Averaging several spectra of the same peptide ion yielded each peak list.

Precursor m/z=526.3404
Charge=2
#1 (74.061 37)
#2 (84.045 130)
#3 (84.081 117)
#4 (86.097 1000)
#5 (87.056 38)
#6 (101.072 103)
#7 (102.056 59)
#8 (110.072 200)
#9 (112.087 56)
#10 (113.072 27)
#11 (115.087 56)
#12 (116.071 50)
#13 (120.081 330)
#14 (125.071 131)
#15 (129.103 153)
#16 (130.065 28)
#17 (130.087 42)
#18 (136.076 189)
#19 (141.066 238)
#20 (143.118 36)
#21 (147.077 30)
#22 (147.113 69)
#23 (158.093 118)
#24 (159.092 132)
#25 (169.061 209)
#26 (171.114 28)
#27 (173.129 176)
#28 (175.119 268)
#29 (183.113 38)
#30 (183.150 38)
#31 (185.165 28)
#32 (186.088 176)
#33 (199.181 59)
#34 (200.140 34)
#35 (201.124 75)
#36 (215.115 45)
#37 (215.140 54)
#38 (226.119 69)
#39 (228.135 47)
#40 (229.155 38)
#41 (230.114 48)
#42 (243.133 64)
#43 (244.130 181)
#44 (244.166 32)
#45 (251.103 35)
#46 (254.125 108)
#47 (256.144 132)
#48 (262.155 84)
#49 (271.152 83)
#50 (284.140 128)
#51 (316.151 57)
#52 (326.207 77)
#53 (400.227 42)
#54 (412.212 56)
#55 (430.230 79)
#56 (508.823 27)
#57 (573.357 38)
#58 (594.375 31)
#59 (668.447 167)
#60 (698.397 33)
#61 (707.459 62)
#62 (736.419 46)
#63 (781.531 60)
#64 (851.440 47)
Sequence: GGRIPLIIGR
How sure: 0.99
Modifications: none
Elemental formula: C47H86N16O11
Calculated monoisotopic mass: 1050.6662 Da
Protein match: Aconitate hydratase B (acnB, P36683)
Location: 342-351
Taxon: Escherichia coli
Matched peaks:
- y1, 175.119
- y6, 668.447
- y7, 781.531
- b3, 271.152
- b6, 594.375
- b7, 707.459
- y1-NH3, 158.093
- y2-NH3, 215.115
- b3-NH3, 254.125
- a2, 87.056
- imm L/I, 86.097
- imm R-NH3, 112.087

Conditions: The sample was prepared from Escherichia coli. The fragmentation method was HCD.